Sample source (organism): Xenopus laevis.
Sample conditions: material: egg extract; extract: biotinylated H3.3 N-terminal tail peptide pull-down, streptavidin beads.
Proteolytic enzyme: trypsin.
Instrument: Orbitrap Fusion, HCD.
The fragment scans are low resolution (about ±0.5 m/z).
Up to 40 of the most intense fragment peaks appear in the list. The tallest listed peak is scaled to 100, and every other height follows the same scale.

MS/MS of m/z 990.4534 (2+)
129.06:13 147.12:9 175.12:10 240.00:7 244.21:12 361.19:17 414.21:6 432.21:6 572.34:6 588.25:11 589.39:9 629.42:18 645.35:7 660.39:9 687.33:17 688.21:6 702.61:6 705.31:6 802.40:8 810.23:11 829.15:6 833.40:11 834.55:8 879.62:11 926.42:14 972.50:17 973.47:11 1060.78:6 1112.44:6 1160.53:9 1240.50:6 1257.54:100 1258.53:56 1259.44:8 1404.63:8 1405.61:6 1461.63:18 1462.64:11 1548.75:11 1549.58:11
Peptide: SSEQSGFPTQEDVNIGER
Reliability: very high, 99%
Competing matches: none found
Modifications: none; Chemical formula: C81H126N24O34; Theoretical neutral mass: 1978.8868 Da; Error: +2.7 ppm; Matched intensity: 66%; Bonds covered: 9 of 17; From protein: mRNA export factor GLE1 (gle1.L, A0A8J1LHY4); Location: 289-306; Organism: Xenopus laevis
Peaks accounted for:
y3: 361.19
y5: 588.25
y6: 687.33
y7: 802.40
y10: 1160.53
y11: 1257.54
y11++: 629.42
y12: 1404.63
y13: 1461.63
y14: 1548.75
b4: 432.21
y11-NH3: 1240.50
b4-H2O: 414.21
b7-H2O: 705.31
a2: 147.12
y1 or b2: 175.12
y6 M+1: 688.21
y11 M+1: 1258.53
y12 M+1: 1405.61
y13 M+1: 1462.64
y14 M+1: 1549.58